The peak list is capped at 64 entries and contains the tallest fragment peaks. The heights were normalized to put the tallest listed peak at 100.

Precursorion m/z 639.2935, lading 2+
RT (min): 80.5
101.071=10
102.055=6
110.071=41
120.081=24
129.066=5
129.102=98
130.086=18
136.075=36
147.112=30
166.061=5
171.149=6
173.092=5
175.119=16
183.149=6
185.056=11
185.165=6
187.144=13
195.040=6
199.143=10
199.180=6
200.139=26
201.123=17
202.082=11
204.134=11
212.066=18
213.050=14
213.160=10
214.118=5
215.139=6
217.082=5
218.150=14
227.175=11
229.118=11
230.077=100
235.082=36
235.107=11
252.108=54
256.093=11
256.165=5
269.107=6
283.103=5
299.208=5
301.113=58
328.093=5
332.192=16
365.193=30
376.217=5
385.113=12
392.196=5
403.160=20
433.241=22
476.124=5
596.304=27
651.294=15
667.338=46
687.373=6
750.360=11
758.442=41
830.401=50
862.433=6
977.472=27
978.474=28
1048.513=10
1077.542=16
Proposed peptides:
- DNAFYAYTNAK, probability 0.99
Modified residues: none | Calculated mass: 1276.5724 Da | Precursor mass error: +0.0 ppm | Explained intensity: 58% | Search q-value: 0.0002
Peak identities: imm(F) (120.081), y1-H2O (129.102), y1-NH3 (130.086), imm(Y) (136.075), y1 (147.112), y2-H2O (200.139), y2-NH3 (201.123), a2 (202.082), b2-H2O (212.066), b2-NH3 (213.050), y2 (218.150), b2 (230.077), int(YA) (235.107), b3-H2O (283.103), b3 (301.113), y3 (332.192), y4 (433.241), y5 (596.304), y6 (667.338), y7 (830.401), y8 (977.472), y8 13C (978.474), y9 (1048.513)

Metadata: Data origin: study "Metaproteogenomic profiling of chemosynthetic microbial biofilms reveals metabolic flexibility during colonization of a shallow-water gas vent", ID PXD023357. Experimental condition: organism: microbial mat metagenome (Epsilon- and Gammaproteobacteria); material: filamentous microbial biofilm; setting: shallow-water marine gas vent, about 3 m depth; extract: total protein, Laemmli buffer and urea, in-gel trypsin digest; method: label-free nanoLC-MS/MS, C18, Q Exactive HF, data-dependent acquisition. Proteolysis: trypsin.